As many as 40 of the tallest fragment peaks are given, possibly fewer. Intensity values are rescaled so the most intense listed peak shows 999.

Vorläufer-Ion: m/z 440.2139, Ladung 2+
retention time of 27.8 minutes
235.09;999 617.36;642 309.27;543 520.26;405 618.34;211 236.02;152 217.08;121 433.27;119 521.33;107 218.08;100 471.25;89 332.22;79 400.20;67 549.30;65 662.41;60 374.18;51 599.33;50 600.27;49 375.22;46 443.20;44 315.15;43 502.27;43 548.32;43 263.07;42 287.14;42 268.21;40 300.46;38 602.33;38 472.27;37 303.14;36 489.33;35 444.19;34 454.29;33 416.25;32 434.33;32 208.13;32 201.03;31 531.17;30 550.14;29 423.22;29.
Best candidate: DFPSTNAK (high, 99%)
Mods: none | Elemental formula: C38H58N10O14 | Monoisotopic mass: 878.4134 Da | Precursor error: -0.2 ppm | Intensity explained: 74% | Backbone bonds with an ion: 5 of 7 | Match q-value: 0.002 | Precursor neutral mass: 878.413 Da
Peak annotations:
mz,ion
217.08,y4++
235.09,a2
263.07,b2
309.27,y6++
315.15,y3-NH3
416.25,y4-NH3
433.27,y4
434.33,y4 iso1
502.27,y5-H2O
520.26,y5
521.33,y5 iso1
548.32,b5
599.33,y6-H2O
617.36,y6
618.34,y6 iso1
662.41,b6

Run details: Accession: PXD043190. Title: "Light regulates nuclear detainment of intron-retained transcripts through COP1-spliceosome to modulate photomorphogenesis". Material from Arabidopsis thaliana was analysed. Protease: trypsin. Acquired on Orbitrap Fusion with HCD. Fragment m/z values are accurate only to about 0.5.